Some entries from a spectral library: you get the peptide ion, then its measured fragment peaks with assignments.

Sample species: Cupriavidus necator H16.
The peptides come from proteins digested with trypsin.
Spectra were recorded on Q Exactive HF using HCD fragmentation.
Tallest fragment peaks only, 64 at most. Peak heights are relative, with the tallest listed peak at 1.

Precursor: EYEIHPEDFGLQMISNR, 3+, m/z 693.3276
- 143.118 0.106 internal GL-CO
- 155.081 0.051
- 157.134 0.043
- 159.113 0.077
- 171.113 0.100 internal GL
- 173.129 0.065 internal IS-CO
- 175.119 0.216 y1
- 185.129 0.043
- 185.165 0.071
- 201.124 0.053 internal IS
- 209.530 0.079
- 213.160 0.053
- 215.139 0.048
- 217.137 0.061
- 228.135 0.043
- 242.150 0.069 internal LQ
- 247.108 0.084
- 265.118 0.136 a2
- 268.166 0.228
- 286.176 0.090
- 289.162 0.062 y2
- 359.168 0.064 y3-NH3
- 365.687 0.204 y6-H2O²⁺
- 376.194 0.539 y3
- 385.245 0.053
- 489.278 0.627 y4
- 602.362 0.060
- 620.318 1.000 y5
- 644.306 0.043 a5
- 652.319 0.087
- 654.288 0.179 b5-H2O
- 672.299 0.145 b5
- 673.399 0.150
- 683.351 0.181
- 708.866 0.074
- 731.350 0.284 y6-NH3
- 737.339 0.047
- 748.377 0.620 y6
- 754.388 0.127
- 786.485 0.141
- 794.850 0.045
- 855.436 0.196
- 861.463 0.056 y7
- 868.386 0.070
- 918.485 0.073 y8
- 925.404 0.043
- 941.926 0.046
- 990.443 0.065
- 992.466 0.066
- 995.409 0.209 b8-H2O
- 1002.505 0.348
- 1013.418 0.063 b8
- 1029.523 0.120
- 1101.573 0.127
- 1142.479 0.070 b9-H2O
- 1157.585 0.044
- 1160.485 0.042 b9
- 1199.500 0.512 b10-H2O
- 1217.511 0.400 b10
- 1312.579 0.113 b11-H2O
- 1330.595 0.165 b11
- 1406.674 0.076 y12
- 1440.644 0.051 b12-H2O
- 1458.649 0.062 b12
Reliability: 0.99

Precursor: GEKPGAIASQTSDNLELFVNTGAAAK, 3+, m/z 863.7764
- 216.098 0.068 internal SQ
- 218.150 0.082 y2
- 219.150 0.043
- 226.119 0.071 b5-H2O²⁺
- 233.165 0.057 internal LF-CO
- 240.134 0.054
- 242.150 0.055 internal GAI
- 243.134 0.075 internal LE
- 261.160 0.046 internal LF
- 289.187 0.124 y3
- 297.156 0.055 b3-H2O
- 311.208 0.050
- 315.166 0.054 b3
- 339.203 0.080 internal PGAI
- 354.213 0.050 internal KPGA
- 360.225 0.056 y4
- 410.239 0.084 internal PGAIA
- 417.246 0.147 y5
- 467.297 0.060
- 518.294 0.171 y6
- 538.335 0.055
- 540.277 0.074 b6
- 615.309 0.049 y7-NH3
- 632.336 0.521 y7
- 653.362 0.151 b7
- 678.822 0.061 b14²⁺
- 712.341 0.344
- 712.857 0.055
- 721.371 0.044
- 724.399 0.148 b8
- 726.366 0.044 b15-H2O²⁺
- 726.856 0.065 b15-NH3²⁺
- 728.381 0.043
- 731.405 0.658 y8
- 735.365 0.186 b15²⁺
- 791.374 0.067 b16-NH3²⁺
- 799.887 0.053 b16²⁺
- 811.434 0.043 b9
- 825.520 0.102
- 878.473 1.000 y9
- 884.388 0.109
- 928.434 0.049
- 939.489 0.095 b10
- 974.540 0.051 y10-NH3
- 991.557 0.820 y10
- 997.471 0.083
- 998.477 0.125
- 1024.616 0.055
- 1040.536 0.056 b11
- 1042.476 0.067
- 1096.542 0.083
- 1097.546 0.137
- 1102.591 0.069 y11-H2O
- 1120.600 0.607 y11
- 1155.564 0.085
- 1196.614 0.066
- 1233.682 0.112 y12
- 1242.596 0.078 b13
- 1284.599 0.048
- 1347.733 0.050 y13
- 1356.643 0.152 b14
- 1413.670 0.085
- 1470.706 0.048
- 1598.767 0.073 b16
Reliability: 0.99

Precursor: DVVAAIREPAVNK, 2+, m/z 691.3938
- 101.071 0.127
- 110.072 0.511
- 120.081 0.193
- 129.102 1.000 y1-H2O
- 130.086 0.319 y1-NH3
- 136.076 0.227
- 143.118 0.252 internal VA-CO
- 145.097 0.423
- 147.113 0.711 y1
- 159.092 0.142
- 169.097 0.057 internal PA
- 171.113 0.173 internal VA
- 173.093 0.270
- 175.119 0.112
- 187.108 0.727 a2
- 193.098 0.207
- 201.124 0.114
- 211.144 0.065
- 215.091 0.059
- 215.103 0.967 b2
- 226.119 0.228
- 226.155 0.155
- 228.135 0.071
- 239.114 0.130
- 242.150 0.058 internal VAA
- 244.129 0.280 y2-NH3
- 261.156 0.939 y2
- 314.171 0.493 b3
- 333.192 0.128
- 343.234 0.115
- 357.177 0.066
- 360.225 0.065 y3
- 385.209 0.186 b4
- 456.246 0.137 b5
- 461.763 0.058
- 528.314 0.300 y5
- 534.813 0.184 y10²⁺
- 584.345 0.438 y11²⁺
- 633.882 0.122 y12²⁺
- 634.385 0.124 y12²⁺ isotope
- 682.884 0.123 parent-NH3²⁺
- 684.687 0.070
- 723.379 0.147
- 772.910 0.096
- 777.378 0.068
- 808.469 0.060
- 813.458 0.178 y7
- 816.431 0.170
- 841.450 0.057
- 842.440 0.062
- 854.475 0.380 b8
- 880.457 0.060
- 916.485 0.060
- 922.520 0.160
- 926.548 0.158 y8
- 997.579 0.379 y9
- 1022.564 0.632 b10
- 1051.592 0.142 y10-NH3
- 1068.619 0.565 y10
- 1093.636 0.309 a11
- 1121.631 0.709 b11
- 1159.621 0.064
- 1167.682 0.269 y11
- 1235.677 0.285 b12
Reliability: 0.99

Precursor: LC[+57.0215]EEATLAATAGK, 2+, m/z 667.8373
- 129.102 0.183 y1-H2O
- 130.086 0.089 y1-NH3
- 131.118 0.367
- 136.076 0.253
- 145.097 0.143
- 146.060 0.156
- 147.113 0.188 y1
- 149.045 0.086
- 155.045 0.272
- 157.134 0.099
- 167.056 0.110
- 173.092 0.142
- 174.055 0.204
- 183.113 0.152
- 183.149 0.203
- 185.165 0.229
- 200.140 0.210
- 209.442 0.137
- 211.145 0.094
- 212.103 0.083
- 213.160 0.214
- 218.150 0.293
- 225.043 0.153
- 239.095 0.137
- 246.127 0.153 a2
- 248.103 0.515
- 257.094 0.190
- 274.122 0.378 b2
- 275.171 0.092 y3
- 285.010 0.110
- 290.081 0.151
- 313.130 0.085
- 317.219 0.121
- 331.140 0.274
- 341.018 0.191
- 349.151 0.376
- 355.070 0.296
- 359.029 1.000
- 376.219 0.138 y4
- 384.168 0.137
- 388.255 0.241
- 402.178 0.104
- 403.164 0.083 b3
- 419.124 0.111 internal C[+57.0215]EE
- 429.089 0.200
- 447.256 0.096 y5
- 518.294 0.159 y6
- 535.286 0.165
- 601.368 0.088
- 631.382 0.117 y7
- 672.405 0.195
- 703.379 0.091
- 732.425 0.181 y8
- 787.432 0.328
- 803.466 0.237 y9
- 858.469 0.236
- 891.460 0.148
- 915.490 0.869
- 932.508 0.238 y10
- 986.528 0.452
- 1049.535 0.147
- 1061.548 0.426 y11
- 1087.574 0.249
- 1120.568 0.217
Reliability: 0.98

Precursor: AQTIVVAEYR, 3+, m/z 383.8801
- 84.045 0.049 imm E-H2O
- 84.081 0.084
- 86.097 0.462 imm L/I
- 89.071 0.057
- 101.071 0.063 imm Q
- 102.055 0.099 imm E
- 110.072 0.084
- 120.081 0.097
- 129.102 0.072
- 130.086 0.050
- 133.043 0.034
- 136.076 0.113 imm Y
- 143.118 0.066 internal VA-CO
- 147.113 0.040
- 158.093 0.091 y1-NH3
- 169.134 0.042
- 171.113 0.074 internal VA
- 173.092 0.095 internal AE-CO
- 173.129 0.042
- 175.119 0.243 y1
- 183.076 0.067 b2-NH3
- 185.165 0.118 internal IV-CO
- 187.144 0.137 internal TI-CO
- 193.624 0.064
- 197.129 0.045 internal TI-H2O
- 200.103 0.247 b2
- 201.087 0.085 internal AE
- 201.123 0.053
- 209.872 0.055
- 209.885 0.057
- 212.103 0.045
- 213.160 0.035 internal IV
- 215.139 0.135 internal TI
- 221.085 0.037
- 225.043 0.081
- 239.095 0.049
- 283.140 0.408 b3-H2O
- 284.161 0.090
- 295.103 0.041
- 296.197 0.039 internal TIV-H2O
- 299.172 0.055
- 301.151 0.329 b3
- 314.208 0.095 internal TIV
- 321.156 0.141 y2-NH3
- 325.187 0.036
- 338.182 0.710 y2
- 351.203 0.037
- 368.230 0.081
- 382.209 0.081
- 386.241 0.042 a4
- 396.224 0.322 b4-H2O
- 400.219 0.045
- 414.235 0.187 b4
- 449.215 0.073 y3-H2O
- 467.225 0.375 y3
- 485.309 0.037 a5
- 495.293 0.118 b5-H2O
- 498.784 0.037
- 513.304 0.096 b5
- 520.252 0.045 y4-H2O
- 538.262 1.000 y4
- 547.310 0.112
- 637.330 0.394 y5
- 736.398 0.074 y6
Reliability: 0.99

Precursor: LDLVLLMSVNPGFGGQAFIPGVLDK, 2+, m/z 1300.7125
- 213.160 0.026 internal LV
- 229.118 0.019 b2
- 254.150 0.047 internal PGV
- 262.140 0.040 y2
- 326.244 0.043 internal LVL
- 328.187 0.050 internal DLV
- 339.239 0.021
- 342.202 0.089 b3
- 367.234 0.033 internal IPGV
- 375.224 0.100 y3
- 413.276 0.031 a4
- 441.271 0.143 b4
- 455.286 0.050
- 482.261 0.097 internal PGVLD
- 500.273 0.022
- 509.333 0.026
- 510.293 0.037
- 526.360 0.043 a5
- 531.314 0.026 y5
- 544.251 0.027 internal PGFGGQ
- 554.355 0.187 b5
- 568.371 0.020
- 572.312 0.022
- 609.360 0.071
- 615.287 0.040
- 623.375 0.042
- 628.366 1.000 y6
- 639.444 0.027 a6
- 667.439 0.109 b6
- 685.395 0.087
- 722.444 0.113
- 736.461 0.042
- 741.451 0.123 y7
- 762.357 0.087
- 772.429 0.022
- 798.479 0.061 b7
- 835.530 0.066
- 847.448 0.040
- 867.503 0.045 b8-H2O
- 875.441 0.237
- 885.512 0.031 b8
- 888.519 0.055 y8
- 959.556 0.045 y9
- 966.572 0.037 b9-H2O
- 972.460 0.035
- 989.483 0.083
- 1000.420 0.026
- 1084.615 0.036
- 1128.585 0.023
- 1144.641 0.023 y11
- 1175.584 0.021
- 1201.657 0.076 y12
- 1348.730 0.026 y13
- 1353.799 0.019
- 1356.694 0.023
- 1405.750 0.053 y14
- 1502.800 0.382 y15
- 1549.642 0.022
- 1599.828 0.027 y16-NH3
- 1616.845 0.158 y16
- 1715.914 0.046 y17
- 1802.950 0.084 y18
- 1933.985 0.059 y19
- 2047.076 0.022 y20
Reliability: 0.99